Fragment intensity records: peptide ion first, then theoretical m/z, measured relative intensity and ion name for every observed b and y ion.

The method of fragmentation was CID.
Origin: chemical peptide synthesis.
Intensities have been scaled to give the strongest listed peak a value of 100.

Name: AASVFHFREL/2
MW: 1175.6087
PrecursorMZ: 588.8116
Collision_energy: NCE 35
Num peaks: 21
230.114 6 b3
261.145 3 y2
329.182 6 b4
351.190 11 y5 2+
380.692 1 b7 2+
417.246 19 y3
424.724 30 y6 2+
458.743 31 b8 2+
474.259 31 y7 2+
476.250 8 b5
517.775 100 y8 2+
523.264 47 b9 2+
553.293 23 y9 2+
564.314 51 y4
613.309 17 b6
701.373 73 y5
760.378 13 b7
848.441 93 y6
916.479 6 b8
947.510 8 y7
1034.542 8 y8

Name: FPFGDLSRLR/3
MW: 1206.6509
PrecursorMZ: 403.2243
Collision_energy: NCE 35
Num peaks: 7
245.128 8 b2
322.714 23 y5 2+
408.738 8 y7 2+
482.272 100 y8 2+
530.799 44 y9 2+
531.336 31 y4
564.245 5 b5

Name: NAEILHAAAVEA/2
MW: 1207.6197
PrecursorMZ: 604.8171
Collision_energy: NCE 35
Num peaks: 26
219.098 15 y2
315.130 3 b3
318.166 6 y3
375.201 2 b7 2+
389.203 7 y4
391.214 5 y8 2+
410.719 1 b8 2+
428.214 4 b4
446.238 8 b9 2+
447.756 2 y9 2+
460.240 5 y5
495.772 57 b10 2+
512.277 3 y10 2+
531.277 8 y6
541.298 7 b5
547.796 7 y11 2+
560.293 99 b11 2+
668.336 3 y7
678.357 1 b6
749.394 2 b7
781.420 6 y8
820.431 18 b8
891.468 30 b9
894.504 4 y9
990.537 100 b10
1023.547 2 y10

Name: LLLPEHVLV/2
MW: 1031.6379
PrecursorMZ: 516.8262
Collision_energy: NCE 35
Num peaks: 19
227.175 67 b2
231.170 5 y2
330.239 4 y3
340.259 37 b3
352.211 2 b6 2+
401.745 10 b7 2+
403.742 28 y7 2+
437.312 13 b4
458.287 46 b8 2+
460.284 53 y8 2+
467.298 6 y4
566.355 1 b5
596.340 2 y5
693.393 100 y6
703.414 2 b6
802.482 12 b7
806.477 69 y7
915.566 16 b8
919.561 4 y8

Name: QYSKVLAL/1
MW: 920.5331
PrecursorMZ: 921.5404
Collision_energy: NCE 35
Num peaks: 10
292.129 2 b2
379.161 3 b3
415.292 2 y4
507.256 14 b4
543.386 9 y5
606.325 19 b5
630.419 14 y6
719.409 60 b6
790.446 100 b7
793.482 1 y7

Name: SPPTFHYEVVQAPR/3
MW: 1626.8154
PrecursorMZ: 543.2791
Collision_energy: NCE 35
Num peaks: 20
185.092 6 b2
272.172 2 y2
285.672 2 y5 2+
343.209 4 y3
471.267 12 y4
480.217 4 b8 2+
529.751 3 b9 2+
530.261 2 b5
549.788 1 y9 2+
570.336 7 y5
579.285 7 b10 2+
623.322 3 y10 2+
643.314 2 b11 2+
667.320 1 b6
669.404 4 y6
673.846 4 y11 2+
678.833 3 b12 2+
722.373 100 y12 2+
798.447 1 y7
1058.494 1 b9

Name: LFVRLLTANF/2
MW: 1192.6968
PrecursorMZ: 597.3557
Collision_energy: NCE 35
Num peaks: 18
261.160 5 b2
280.129 21 y2
351.166 9 y3
422.276 1 b7 2+
452.214 45 y4
457.795 4 b8 2+
514.816 27 b9 2+
516.329 6 b4
540.814 1 y9 2+
565.298 5 y5
629.413 5 b5
678.382 4 y6
742.497 100 b6
834.483 4 y7
843.545 28 b7
914.582 37 b8
933.552 11 y8
1028.625 9 b9

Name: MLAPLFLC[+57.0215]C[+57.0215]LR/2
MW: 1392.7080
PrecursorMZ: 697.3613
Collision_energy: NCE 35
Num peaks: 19
245.132 7 b2
316.169 14 b3
448.234 4 y3
491.254 1 y7 2+
526.306 5 b5
539.780 100 y8 2+
575.299 60 y9 2+
608.264 13 y4
631.841 2 y10 2+
673.374 9 b6
721.348 13 y5
786.458 7 b7
868.417 15 y6
946.489 2 b8
981.501 3 y7
1078.554 61 y8
1106.520 1 b9
1149.591 15 y9
1219.604 4 b10

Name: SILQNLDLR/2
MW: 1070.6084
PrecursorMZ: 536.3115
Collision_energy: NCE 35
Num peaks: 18
175.119 4 y1
201.123 16 b2
288.203 23 y2
314.207 11 b3
315.682 1 y5 2+
379.711 2 y6 2+
403.230 19 y3
436.253 100 y7 2+
442.266 7 b4
492.795 2 y8 2+
516.314 9 y4
556.309 4 b5
630.357 37 y5
669.393 7 b6
758.416 38 y6
784.420 13 b7
871.500 54 y7
897.504 4 b8

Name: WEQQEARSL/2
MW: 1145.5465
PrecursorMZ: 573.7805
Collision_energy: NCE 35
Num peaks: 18
219.134 15 y2
288.161 10 y5 2+
316.129 50 b2
352.190 3 y6 2+
375.235 46 y3
416.220 18 y7 2+
444.188 19 b3
446.272 62 y4
464.717 31 b7 2+
480.741 9 y8 2+
508.233 43 b8 2+
701.289 20 b5
703.373 50 y6
772.326 10 b6
831.432 100 y7
928.427 20 b7
960.474 13 y8
1015.459 4 b8

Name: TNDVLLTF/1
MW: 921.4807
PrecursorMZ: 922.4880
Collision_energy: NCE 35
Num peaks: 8
331.125 5 b3
430.193 8 b4
493.302 9 y4
543.277 34 b5
592.370 5 y5
656.361 96 b6
707.397 4 y6
757.409 100 b7